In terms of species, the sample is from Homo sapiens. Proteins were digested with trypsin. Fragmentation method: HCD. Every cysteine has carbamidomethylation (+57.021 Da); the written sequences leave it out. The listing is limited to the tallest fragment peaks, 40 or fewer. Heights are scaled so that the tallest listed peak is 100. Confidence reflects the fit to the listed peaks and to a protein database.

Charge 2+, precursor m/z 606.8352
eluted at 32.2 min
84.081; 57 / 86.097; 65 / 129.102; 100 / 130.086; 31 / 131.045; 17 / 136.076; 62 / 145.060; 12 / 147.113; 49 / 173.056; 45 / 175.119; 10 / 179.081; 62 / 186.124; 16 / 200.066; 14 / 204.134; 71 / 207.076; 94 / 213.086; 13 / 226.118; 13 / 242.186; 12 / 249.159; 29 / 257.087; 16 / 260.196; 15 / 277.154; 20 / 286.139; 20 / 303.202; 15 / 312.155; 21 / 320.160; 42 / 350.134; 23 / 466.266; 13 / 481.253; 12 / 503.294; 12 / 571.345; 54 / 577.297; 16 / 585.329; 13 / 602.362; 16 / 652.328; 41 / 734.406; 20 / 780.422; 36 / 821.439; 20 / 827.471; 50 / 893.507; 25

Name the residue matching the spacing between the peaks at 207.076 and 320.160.
The gap comes to 113.084. The residue that fits is leucine or isoleucine (L/I), residue mass 113.084.

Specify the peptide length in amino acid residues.
10 amino acid residues.

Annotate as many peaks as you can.
y(1) +K at 147.113; y(2) +G at 204.134; y(3) +V at 303.202; y(4) +Y at 466.266; y(6) +GE at 652.328; y(7) +K at 780.422; y(8) +L at 893.507; b(1) +(carb)-Y at 207.076; b(2) +L at 320.160; y(1)-H2O at 129.102; y(1)-NH3 at 130.086; y(2)-H2O at 186.124; y(5)-H2O at 577.297; a(1) at 179.081; internal LK at 242.186; internal GEY at 350.134; imm(K-NH3) at 84.081; imm(L/I) at 86.097; imm(Y) at 136.076

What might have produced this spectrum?
(carb)-YLLKGEYVGK
P(correct): 0.99

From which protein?
Cadherin-5 (CDH5, P33151), residues 82 to 91.

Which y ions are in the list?
y1, y2, y3, y4, y6, y7 and y8.

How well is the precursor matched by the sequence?
With a calculated m/z of 606.8348, the error comes to +0.7 ppm.

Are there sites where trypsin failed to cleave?
The enzyme failed to cut after K4, giving a count of 1.